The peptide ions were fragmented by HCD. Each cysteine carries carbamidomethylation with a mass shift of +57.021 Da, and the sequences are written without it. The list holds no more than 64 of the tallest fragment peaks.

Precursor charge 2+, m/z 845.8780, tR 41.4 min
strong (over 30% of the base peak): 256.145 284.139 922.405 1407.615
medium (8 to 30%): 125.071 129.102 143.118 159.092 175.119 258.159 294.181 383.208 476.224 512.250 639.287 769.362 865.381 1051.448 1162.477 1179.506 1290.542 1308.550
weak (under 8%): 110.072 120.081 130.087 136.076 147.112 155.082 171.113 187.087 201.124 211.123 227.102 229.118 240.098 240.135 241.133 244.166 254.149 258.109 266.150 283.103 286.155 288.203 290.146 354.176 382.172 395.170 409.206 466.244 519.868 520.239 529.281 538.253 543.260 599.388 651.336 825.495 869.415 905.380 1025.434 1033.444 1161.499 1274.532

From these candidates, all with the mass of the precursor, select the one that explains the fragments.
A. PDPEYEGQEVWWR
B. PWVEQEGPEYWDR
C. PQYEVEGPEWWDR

Result: B, PWVEQEGPEYWDR.

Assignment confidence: 0.99
Ion assignments:
136.076,Y immonium
155.082,int(GP)
159.092,W immonium
175.119,y1+
201.124,int(VE-CO)
227.102,int(PE)
229.118,int(VE)
240.098,int(EQ-H2O)
256.145,a2+
258.109,int(EQ)
258.159,int(WV-CO)
284.139,b2+
286.155,int(WV)
290.146,y2+
383.208,b3+
476.224,y3+
512.250,b4+
543.260,int(WVEQ)
639.287,y4+
865.381,y6+
905.380,y7-NH3+
922.405,y7+
1033.444,y8-H2O+
1051.448,y8+
1161.499,y9-H2O+
1162.477,y9-NH3+
1179.506,y9+
1290.542,y10-H2O+
1308.550,y10+
1407.615,y11+